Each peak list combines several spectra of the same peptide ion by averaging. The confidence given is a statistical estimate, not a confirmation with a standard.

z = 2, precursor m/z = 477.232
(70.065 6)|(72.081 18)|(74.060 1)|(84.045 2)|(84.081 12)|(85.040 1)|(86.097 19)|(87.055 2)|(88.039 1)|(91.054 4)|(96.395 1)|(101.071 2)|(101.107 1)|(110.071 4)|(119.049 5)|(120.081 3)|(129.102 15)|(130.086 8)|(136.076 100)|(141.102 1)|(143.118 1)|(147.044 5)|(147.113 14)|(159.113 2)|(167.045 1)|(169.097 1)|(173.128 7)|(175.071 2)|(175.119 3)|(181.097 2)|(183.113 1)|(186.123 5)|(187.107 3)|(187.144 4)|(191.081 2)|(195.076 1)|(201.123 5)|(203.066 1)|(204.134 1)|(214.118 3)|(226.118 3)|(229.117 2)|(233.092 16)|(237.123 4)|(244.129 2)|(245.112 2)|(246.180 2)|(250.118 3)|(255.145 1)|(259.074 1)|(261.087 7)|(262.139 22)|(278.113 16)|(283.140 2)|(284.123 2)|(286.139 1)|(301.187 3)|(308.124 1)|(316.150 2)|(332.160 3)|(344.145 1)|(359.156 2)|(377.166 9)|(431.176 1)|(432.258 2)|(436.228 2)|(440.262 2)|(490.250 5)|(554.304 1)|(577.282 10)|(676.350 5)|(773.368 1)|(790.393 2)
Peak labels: 147.11 (y1), 262.14 (y2), 377.17 (y3), 490.25 (y4), 676.35 (y6), 790.39 (y7), 278.11 (b2), 129.10 (y1-H2O), 130.09 (y1-NH3), 244.13 (y2-H2O), 245.11 (y2-NH3), 359.16 (y3-H2O), 773.37 (y7-NH3), 261.09 (b2-NH3), 250.12 (a2), 159.11 (internal VS-CO), 169.10 (internal VS-H2O), 173.13 (internal SL-CO), 183.11 (internal SL-H2O), 186.12 (internal NV-CO), 187.11 (internal VS), 201.12 (internal SL), 214.12 (internal NV), 229.12 (internal LD), 316.15 (internal SLD), 344.15 (internal LDD), 431.18 (internal SLDD), 72.08 (imm. V), 84.08 (imm. K-NH3), 86.10 (imm. L/I), 87.06 (imm. N), 88.04 (imm. D), 101.11 (imm. K), 136.08 (imm. Y)
Putative IDs:
- YNVSLDDK (0.99)
Order not shown by the fragments: V3-S4

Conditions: In terms of species, the sample is from Escherichia coli. Frag. method: HCD.